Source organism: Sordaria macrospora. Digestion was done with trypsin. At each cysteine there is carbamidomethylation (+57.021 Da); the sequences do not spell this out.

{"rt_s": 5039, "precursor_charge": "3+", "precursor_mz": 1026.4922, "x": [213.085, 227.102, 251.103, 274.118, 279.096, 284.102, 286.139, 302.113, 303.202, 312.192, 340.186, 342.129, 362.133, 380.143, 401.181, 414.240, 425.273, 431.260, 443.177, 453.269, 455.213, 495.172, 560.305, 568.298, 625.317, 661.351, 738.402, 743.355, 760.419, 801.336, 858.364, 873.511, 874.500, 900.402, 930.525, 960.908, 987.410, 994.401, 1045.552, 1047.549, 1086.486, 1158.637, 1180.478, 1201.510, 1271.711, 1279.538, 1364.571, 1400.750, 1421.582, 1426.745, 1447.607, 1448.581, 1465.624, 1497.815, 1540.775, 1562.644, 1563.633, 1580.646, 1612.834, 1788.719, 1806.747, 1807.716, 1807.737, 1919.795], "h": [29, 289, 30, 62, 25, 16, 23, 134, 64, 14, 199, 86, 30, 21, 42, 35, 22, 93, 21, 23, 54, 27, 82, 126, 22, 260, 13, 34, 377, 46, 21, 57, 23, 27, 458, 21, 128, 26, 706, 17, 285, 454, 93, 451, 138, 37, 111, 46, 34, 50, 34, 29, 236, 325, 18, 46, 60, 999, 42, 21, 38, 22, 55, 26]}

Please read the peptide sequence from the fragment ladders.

Precursor neutral mass is 3076.455 Da (m/z 1026.4922, charge state 3+).

The y series is read from the C-terminus and starts from water plus a proton (19.018):
y ion 303.202: +284.184 = a gap consistent with K + R
y ion 431.260: +128.058 = Q
y ion 560.305: +129.045 = E
y ion 661.351: +101.046 = T
y ion 760.419: +99.068 = V
y ion 873.511: +113.092 = L/I
y ion 930.525: +57.014 = G
y ion 1045.552: +115.027 = D
y ion 1158.637: +113.085 = L/I
y ion 1271.711: +113.074 = L/I
y ion 1400.750: +129.039 = E
y ion 1497.815: +97.065 = P
y ion 1612.834: +115.019 = D
Intact peptide (MH+) less the final y ion: 1464.63 = a gap, left open

Start at 1.007 (a proton) and follow the b series from the N-terminus:
b2 302.113: +301.106 = a gap consistent with D + W
b3 401.181: +99.068 = V
b ion 743.355: +342.174 = a gap consistent with R + W
b ion 858.364: +115.009 = D
b ion 987.410: +129.046 = E
b ion 1086.486: +99.076 = V
b ion 1201.510: +115.024 = D
b ion 1364.571: +163.061 = Y
b ion 1465.624: +101.053 = T
b ion 1580.646: +115.022 = D
b ion 1806.747: +226.101 = a gap consistent with E + P

What the steps support is [301.106]V[342.174]DEVDYTDPELLDGLVTEQ[284.184]; they leave the rest open. Leu and Ile weigh the same, so both are written L.

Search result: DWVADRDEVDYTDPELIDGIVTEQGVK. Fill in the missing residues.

DW weighs 301.106, for the gap of 301.106.
ADR weighs 342.165, for the gap of 342.174.
GVK weighs 284.185, for the gap of 284.184.
Total: 3076.451 Da calculated, 3076.455 Da from the precursor.

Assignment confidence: 0.99
Assignments:
  213.085 int(DP)
  227.102 int(PE)
  251.103 int(DY-CO)
  274.118 a2
  279.096 int(DY)
  284.102 b2-H2O
  286.139 int(VAD)
  302.113 b2
  303.202 y3
  340.186 int(PEL)
  342.129 int(DPE)
  362.133 int(DYT-H2O)
  380.143 int(DYT)
  401.181 b3
  414.240 y4-NH3
  431.260 y4
  443.177 int(TDPE)
  453.269 int(PELI)
  455.213 int(DPEL)
  495.172 int(DYTD)
  560.305 y5
  568.298 int(PELID)
  625.317 int(PELIDG)
  661.351 y6
  743.355 b6
  760.419 y7
  858.364 b7
  873.511 y8
  930.525 y9
  987.410 b8
  1045.552 y10
  1086.486 b9
  1158.637 y11
  1201.510 b10
  1271.711 y12
  1364.571 b11
  1400.750 y13
  1447.607 b12-H2O
  1448.581 b12-NH3
  1465.624 b12
  1497.815 y14
  1562.644 b13-H2O
  1563.633 b13-NH3
  1580.646 b13
  1612.834 y15
  1788.719 b15-H2O
  1806.747 b15
  1807.737 b15 isotope